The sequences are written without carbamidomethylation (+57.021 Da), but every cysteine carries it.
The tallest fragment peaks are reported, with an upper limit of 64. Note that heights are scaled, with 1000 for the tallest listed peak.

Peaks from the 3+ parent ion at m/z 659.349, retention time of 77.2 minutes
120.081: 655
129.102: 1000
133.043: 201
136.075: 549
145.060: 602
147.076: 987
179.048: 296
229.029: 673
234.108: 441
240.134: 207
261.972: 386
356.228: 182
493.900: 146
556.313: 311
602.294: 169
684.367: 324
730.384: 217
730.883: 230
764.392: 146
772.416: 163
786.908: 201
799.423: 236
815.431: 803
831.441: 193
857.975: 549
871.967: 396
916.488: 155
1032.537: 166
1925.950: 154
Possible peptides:
1. KQVAEQFLNMRGGLGLSGA [0.99]
Modifications: none; Chemical formula: C85H142N26O26S; Calculated mass: 1975.0309 Da; Intensity explained: 55%; Bonds covered: 10 of 18; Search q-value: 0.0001; Source protein: Cytochrome b-c1 complex subunit 2, mitochondrial (UQCRC2, P22695); Species: Homo sapiens; Neutral mass: 1975.025 Da; Order not fixed by the main ion series: K1-V3, A4-E5, N9-G13, G18-A19
Matched peaks: b2-18^2+ at 120.081 | internal-SG at 145.060 | y2 at 147.076 | y3 at 234.108 | b2-17 at 240.134 | b3 at 356.228 | b5 at 556.313 | b6 at 684.367 | b13^2+ at 730.384 | b13^2+ isotope at 730.883 | b14^2+ at 786.908 | b15^2+ at 815.431 | b7 at 831.441 | b16^2+ at 871.967 | y11 at 1032.537

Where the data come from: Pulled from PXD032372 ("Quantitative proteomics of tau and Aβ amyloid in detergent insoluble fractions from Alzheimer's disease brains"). The sample originates from Homo sapiens. Experimental condition: material: frontal cortex; clinical group: Alzheimer's disease. Digestion: Lys-N. Which instrument and fragmentation? Orbitrap Eclipse and HCD.